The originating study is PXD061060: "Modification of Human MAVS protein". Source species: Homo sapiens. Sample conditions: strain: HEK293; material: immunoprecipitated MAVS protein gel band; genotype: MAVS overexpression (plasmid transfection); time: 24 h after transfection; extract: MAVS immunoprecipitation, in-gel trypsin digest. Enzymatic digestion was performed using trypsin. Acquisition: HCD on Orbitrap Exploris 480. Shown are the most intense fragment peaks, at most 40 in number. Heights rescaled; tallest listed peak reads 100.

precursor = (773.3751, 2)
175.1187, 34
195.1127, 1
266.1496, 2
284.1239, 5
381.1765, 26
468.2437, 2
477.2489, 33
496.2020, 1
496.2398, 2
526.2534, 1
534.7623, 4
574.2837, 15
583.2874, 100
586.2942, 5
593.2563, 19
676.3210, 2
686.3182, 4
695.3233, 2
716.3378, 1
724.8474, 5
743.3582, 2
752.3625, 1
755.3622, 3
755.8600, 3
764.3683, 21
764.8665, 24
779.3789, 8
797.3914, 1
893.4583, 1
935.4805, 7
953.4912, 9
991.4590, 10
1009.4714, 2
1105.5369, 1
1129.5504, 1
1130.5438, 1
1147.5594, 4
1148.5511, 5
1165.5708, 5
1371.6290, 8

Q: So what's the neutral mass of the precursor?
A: Result 1544.736 Da; calc: (m/z − 1.00728) × 2.

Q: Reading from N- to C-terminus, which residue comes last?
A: R, that is, arginine.

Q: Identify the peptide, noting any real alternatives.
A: PPADPDGGPRPQADR [confident]

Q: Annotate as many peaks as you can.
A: 175.1187: y1+, 195.1127: b2+, 266.1496: b3+, 284.1239: int PAD, 381.1765: b4+, 468.2437: y9-H2O++, 477.2489: y9++, 496.2020: int PADPD, 526.2534: y10-NH3++, 534.7623: y10++, 574.2837: y11-H2O++, 583.2874: y11++, 586.2942: y5+, 593.2563: b6+, 676.3210: y13++, 686.3182: b14++, 716.3378: y14-NH3++, 724.8474: y14++, 764.3683: p-H2O++, 764.8665: p-NH3++, 935.4805: y9-H2O+, 953.4912: y9+, 1147.5594: y11-H2O+, 1148.5511: y11-NH3+, 1165.5708: y11+, 1371.6290: b14+

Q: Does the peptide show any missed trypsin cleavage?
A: The peptide contains none.

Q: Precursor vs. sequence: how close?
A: Calculated m/z: 773.3739; error: +1.6 ppm.

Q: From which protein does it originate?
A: Mitochondrial antiviral-signaling protein (MAVS, Q7Z434), residues 485 to 499.

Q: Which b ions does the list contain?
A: b2, b3, b4, b6 and b14.